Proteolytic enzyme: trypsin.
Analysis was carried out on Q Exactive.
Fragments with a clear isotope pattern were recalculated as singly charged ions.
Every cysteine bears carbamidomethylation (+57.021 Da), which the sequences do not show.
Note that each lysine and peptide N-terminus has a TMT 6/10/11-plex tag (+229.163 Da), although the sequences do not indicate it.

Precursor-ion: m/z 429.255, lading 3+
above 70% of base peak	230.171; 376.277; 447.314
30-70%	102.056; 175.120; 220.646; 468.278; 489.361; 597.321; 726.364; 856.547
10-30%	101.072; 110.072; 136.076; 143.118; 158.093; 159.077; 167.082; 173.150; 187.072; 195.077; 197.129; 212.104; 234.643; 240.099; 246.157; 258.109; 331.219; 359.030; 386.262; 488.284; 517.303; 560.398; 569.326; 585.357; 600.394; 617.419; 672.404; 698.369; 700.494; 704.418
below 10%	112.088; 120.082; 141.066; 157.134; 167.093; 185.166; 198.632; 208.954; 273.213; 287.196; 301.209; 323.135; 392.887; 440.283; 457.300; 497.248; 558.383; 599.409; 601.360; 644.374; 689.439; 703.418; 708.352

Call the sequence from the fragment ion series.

Precursor m/z 429.255, charge 3+, neutral mass 1284.743 Da.

Here is the y series, read from the C-terminus and starting from water plus a proton (19.018):
y1 376.277: +357.259 = K(+229.16)
y2 447.314: +71.037 = A
y3 560.398: +113.084 = L/I
y4 689.439: +129.041 = E
Whole peptide (MH+) minus the last y ion: 596.31 = a gap that this step does not resolve

b series, N-terminal end first, starting from the mass of a proton (1.007):
b1 331.219: +330.212 = T with the terminal +229.16
b2 468.278: +137.059 = H
b3 597.321: +129.043 = E
b4 726.364: +129.043 = E
Beyond the last b ion, up to the whole peptide (MH+, less water): 541.38 = a gap that this step does not resolve

The peptide in the match is THEEIAK, at 1284.744 Da by calculation. Note that the steps do not separate L from I.

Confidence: near certain, 99%
Ions assigned: 376.277 (y1) | 447.314 (y2) | 230.171 (cleaved tag) | 597.321 (b3) | 468.278 (b2) | 726.364 (b4) | 102.056 (imm. E) | 110.072 (imm. H) | 234.643 (b2^2) | 560.398 (y3) | 331.219 (b1) | 569.326 (a3) | 698.369 (a4) | 440.283 (a2) | 689.439 (y4) | 708.352 (b4-H2O)